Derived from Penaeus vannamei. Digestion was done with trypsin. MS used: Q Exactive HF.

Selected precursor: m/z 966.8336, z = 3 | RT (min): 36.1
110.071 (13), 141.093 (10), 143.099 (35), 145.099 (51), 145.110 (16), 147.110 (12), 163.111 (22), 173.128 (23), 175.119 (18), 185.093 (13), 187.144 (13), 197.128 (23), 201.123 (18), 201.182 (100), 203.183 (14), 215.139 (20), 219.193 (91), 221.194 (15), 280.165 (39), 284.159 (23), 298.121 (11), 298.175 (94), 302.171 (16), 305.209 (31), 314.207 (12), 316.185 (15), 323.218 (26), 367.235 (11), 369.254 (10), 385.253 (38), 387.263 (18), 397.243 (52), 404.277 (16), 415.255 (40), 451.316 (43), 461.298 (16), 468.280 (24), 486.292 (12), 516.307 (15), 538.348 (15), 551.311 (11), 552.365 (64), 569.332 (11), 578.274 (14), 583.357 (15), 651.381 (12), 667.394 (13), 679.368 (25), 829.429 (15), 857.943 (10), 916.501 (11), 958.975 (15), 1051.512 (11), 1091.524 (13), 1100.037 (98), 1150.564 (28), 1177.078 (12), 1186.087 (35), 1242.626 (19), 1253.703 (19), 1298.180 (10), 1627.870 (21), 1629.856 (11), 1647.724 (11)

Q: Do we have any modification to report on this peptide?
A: Yes, the peptide has an iTRAQ 8-plex tag on K24.

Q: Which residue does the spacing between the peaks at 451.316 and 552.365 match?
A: Spacing 101.049 -> threonine (T), residue mass 101.048.

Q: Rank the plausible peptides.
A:
#1 ITTVIATPGQGSDRPQEVSYMDTK(+304.21) | near certain, 99%

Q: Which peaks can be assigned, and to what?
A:
y1	451.316
y2	552.365
y3	667.394
y11(2+)	829.429
y14(2+)	958.975
y16(2+)	1051.512
y17(2+)	1100.037
y18(2+)	1150.564
y19(2+)	1186.087
y20(2+)	1242.626
b2	215.139
b3	316.185
b4	415.255
y17-NH3(2+)	1091.524
y19-H2O(2+)	1177.078
b2-H2O	197.128
b3-H2O	298.175
b4-H2O	397.243
a2	187.144
a4	387.263
internal TTV-H2O	284.159
internal TTV	302.171
internal TVI	314.207

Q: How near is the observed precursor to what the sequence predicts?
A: Calc. m/z 966.8322, error +1.5 ppm.

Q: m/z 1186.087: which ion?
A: That's y19(2+) at m/z 1186.087, in other words the last 19 residues (ATPGQGSDRPQEVSYMDTK), charge 2+.

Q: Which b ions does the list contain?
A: b2, b3 and b4.